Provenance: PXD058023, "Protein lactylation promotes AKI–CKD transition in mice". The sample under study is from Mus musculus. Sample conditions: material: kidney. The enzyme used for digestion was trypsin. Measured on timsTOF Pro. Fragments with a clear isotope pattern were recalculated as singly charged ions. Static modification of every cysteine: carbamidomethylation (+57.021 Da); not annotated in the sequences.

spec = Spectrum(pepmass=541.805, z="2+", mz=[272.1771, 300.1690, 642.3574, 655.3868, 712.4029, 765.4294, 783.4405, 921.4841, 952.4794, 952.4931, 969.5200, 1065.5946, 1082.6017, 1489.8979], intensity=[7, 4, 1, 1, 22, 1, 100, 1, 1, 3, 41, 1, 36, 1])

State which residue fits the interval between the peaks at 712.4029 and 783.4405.
Measured gap 71.0376 versus residue mass 71.0371: a match to alanine (A).

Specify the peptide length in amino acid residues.
8 residues in total.

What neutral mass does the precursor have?
1081.595 Da, where the mass equals 2 times (m/z − 1.00728).

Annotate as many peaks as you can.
{"272.1771": "a(2)", "300.1690": "b(2)", "642.3574": "b(5)", "655.3868": "y(4)", "712.4029": "y(5)", "783.4405": "y(6)", "952.4931": "y(7)-NH3", "969.5200": "y(7)", "1082.6017": "precursor"}

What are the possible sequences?
IWAGK[hydroxyisobutyryl]FFK - 90%

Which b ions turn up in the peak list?
b2 and b5.

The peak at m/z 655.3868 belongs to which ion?
The ion y(4) accounts for m/z 655.3868: the last 4 residues (KFFK), charge 1+.

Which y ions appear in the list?
y4, y5, y6 and y7.